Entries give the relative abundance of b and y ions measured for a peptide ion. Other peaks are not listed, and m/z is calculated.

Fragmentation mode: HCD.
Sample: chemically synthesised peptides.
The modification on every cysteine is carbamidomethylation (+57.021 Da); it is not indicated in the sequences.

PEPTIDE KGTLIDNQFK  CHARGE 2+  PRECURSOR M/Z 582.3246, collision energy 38
147.113	86	y1
186.124	59	b2
287.171	16	b3
294.181	100	y2
371.708	8	b7^2+
400.255	43	b4
422.240	19	y3
513.340	51	b5
536.283	73	y4
628.366	49	b6
651.310	89	y5
742.409	27	b7
764.394	78	y6
870.468	30	b8
877.478	38	y7
978.525	24	y8
1017.536	16	b9
1035.547	76	y9

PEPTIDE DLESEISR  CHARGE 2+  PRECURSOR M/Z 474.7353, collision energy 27
175.119	11	y1
229.118	46	b2
262.151	16	y2
358.161	9	b3
375.235	14	y3
504.278	13	y4
591.310	80	y5
720.352	100	y6

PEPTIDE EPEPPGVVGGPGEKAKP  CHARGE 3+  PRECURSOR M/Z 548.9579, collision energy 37
116.071	100	y1
227.103	44	b2
244.166	20	y2
315.203	3	y3
356.145	3	b3
363.711	19	y7^2+
392.222	8	y8^2+
420.732	12	y9^2+
443.298	8	y4
470.267	13	y10^2+
548.311	11	y12^2+
572.340	2	y5
596.838	50	y13^2+
607.272	9	b6
629.362	7	y6
645.364	30	y14^2+
706.341	19	b7
726.414	22	y7
783.436	10	y8
840.457	41	y9
939.526	16	y10
1095.616	5	y12
1192.668	5	y13

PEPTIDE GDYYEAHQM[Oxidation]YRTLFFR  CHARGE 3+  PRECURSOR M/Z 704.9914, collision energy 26
173.056	6	b2
175.119	6	y1
336.119	33	b3
420.248	1	y6^2+
469.256	1	y3
499.182	8	b4
501.780	2	y7^2+
575.297	10	y8^2+
628.225	8	b5
639.327	35	y9^2+
707.856	80	y10^2+
743.375	89	y11^2+
807.896	100	y12^2+
836.321	8	b7
889.428	67	y13^2+
896.393	5	b14^2+
969.928	2	b15^2+
970.959	17	y14^2+

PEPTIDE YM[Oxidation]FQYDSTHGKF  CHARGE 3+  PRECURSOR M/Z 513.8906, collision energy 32
166.086	86	y1
244.634	14	y4^2+
294.181	19	y2
311.106	46	b2
338.674	16	y6^2+
351.203	27	y3
458.174	11	b3
477.719	16	y8^2+
488.262	42	y4
541.749	8	y9^2+
586.233	18	b4
589.309	15	y5
615.283	31	y10^2+
676.341	41	y6
688.801	18	y11^2+
791.368	46	y7
954.432	100	y8
1082.490	18	y9